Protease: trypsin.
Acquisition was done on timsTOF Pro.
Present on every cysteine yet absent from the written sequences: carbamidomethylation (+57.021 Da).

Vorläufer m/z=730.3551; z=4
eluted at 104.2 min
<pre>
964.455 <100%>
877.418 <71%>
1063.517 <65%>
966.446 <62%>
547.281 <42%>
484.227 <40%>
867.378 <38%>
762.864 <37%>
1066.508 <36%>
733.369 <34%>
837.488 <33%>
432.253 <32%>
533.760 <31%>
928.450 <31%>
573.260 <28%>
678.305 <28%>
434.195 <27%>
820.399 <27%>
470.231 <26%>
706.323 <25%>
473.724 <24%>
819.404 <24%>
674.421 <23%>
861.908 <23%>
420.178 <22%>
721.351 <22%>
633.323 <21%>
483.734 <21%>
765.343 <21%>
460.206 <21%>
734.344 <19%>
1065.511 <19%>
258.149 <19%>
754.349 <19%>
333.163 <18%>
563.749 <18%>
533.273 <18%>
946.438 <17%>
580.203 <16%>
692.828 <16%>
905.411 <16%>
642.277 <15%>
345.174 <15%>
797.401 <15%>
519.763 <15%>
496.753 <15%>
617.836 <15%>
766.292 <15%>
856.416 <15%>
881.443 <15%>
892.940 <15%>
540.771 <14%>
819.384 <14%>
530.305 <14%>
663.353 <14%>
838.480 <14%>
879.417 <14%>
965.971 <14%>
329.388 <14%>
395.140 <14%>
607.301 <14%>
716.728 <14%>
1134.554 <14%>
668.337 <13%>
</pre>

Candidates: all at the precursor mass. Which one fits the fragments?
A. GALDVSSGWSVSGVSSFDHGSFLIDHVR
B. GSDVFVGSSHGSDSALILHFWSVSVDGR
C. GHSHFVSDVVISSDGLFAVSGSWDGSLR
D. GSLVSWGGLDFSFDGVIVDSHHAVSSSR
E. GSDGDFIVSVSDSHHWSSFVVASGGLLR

Option C. b and y ion matches: 0 for A, 1 for B, 20 for C, 1 for D and 0 for E.

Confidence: 0.99
Peak assignments: 432.25: y_4; 547.28: y_5; 733.37: y_6; 820.40: y_7; 877.42: y_8; 964.46: y_9; 1063.52: y_10; 1134.55: y_11; 333.16: b_6^2; 867.38: b_8; 434.20: b_8^2; 966.45: b_9; 483.73: b_9^2; 1065.51: b_10; 633.32: b_12^2; 734.34: b_14^2; 762.86: b_15^2; 819.40: b_16^2; 892.94: b_17^2; 928.45: b_18^2; 946.44: y_9-H2O; 473.72: y_9-H2O^2; 861.91: y_17-H2O^2